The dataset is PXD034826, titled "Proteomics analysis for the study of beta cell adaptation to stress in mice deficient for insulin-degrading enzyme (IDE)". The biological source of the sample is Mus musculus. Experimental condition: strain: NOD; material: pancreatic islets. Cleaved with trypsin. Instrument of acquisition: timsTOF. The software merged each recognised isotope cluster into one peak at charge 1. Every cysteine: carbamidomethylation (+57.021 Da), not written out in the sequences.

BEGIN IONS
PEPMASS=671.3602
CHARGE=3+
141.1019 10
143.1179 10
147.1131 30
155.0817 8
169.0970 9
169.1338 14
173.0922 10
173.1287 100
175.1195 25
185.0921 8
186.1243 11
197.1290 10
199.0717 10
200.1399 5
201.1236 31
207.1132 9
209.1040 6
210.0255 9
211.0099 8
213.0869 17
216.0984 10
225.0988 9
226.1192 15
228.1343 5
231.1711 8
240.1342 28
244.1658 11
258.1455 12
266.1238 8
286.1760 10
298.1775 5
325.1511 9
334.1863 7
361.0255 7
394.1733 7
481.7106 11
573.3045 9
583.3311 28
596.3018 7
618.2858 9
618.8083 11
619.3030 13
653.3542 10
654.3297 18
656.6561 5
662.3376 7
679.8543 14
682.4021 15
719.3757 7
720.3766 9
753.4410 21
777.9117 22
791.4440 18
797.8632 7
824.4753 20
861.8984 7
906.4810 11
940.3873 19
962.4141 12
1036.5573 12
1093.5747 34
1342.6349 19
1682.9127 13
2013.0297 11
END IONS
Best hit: SIEKPVHQGPDAAVTGHIR - almost certain
Mods: none
Elemental formula: C87H142N28O27
Calculated monoisotopic mass: 2011.0599 Da
Error: -0.6 ppm
Share of listed intensity explained: 54%
Backbone bonds with an ion: 12 of 18
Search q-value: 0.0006
Source protein: Coatomer subunit beta (Copb1, Q9JIF7)
Residues: 910-928
Organism: Mus musculus
Specificity: one end was not made by the enzyme
Residues the ladder does not order: S1-I2, P5-V6, P10-D11, T15-I18
Marked peaks: 155.0817 is internal-GP, 169.1338 is internal-PV-CO, 173.1287 is a2, 175.1195 is y1, 185.0921 is internal-PD-CO, 197.1290 is internal-PV, 201.1236 is b2, 213.0869 is internal-PD, 240.1342 is internal-EK-H2O, 258.1455 is internal-EK, 266.1238 is internal-HQ, 334.1863 is internal-PVH, 583.3311 is y5, 679.8543 is y13++, 682.4021 is y6, 720.3766 is y14-H2O++, 753.4410 is y7, 777.9117 is y15++, 791.4440 is b7, 824.4753 is y8, 906.4810 is y17++, 1036.5573 is y10, 1093.5747 is y11, 1682.9127 is y16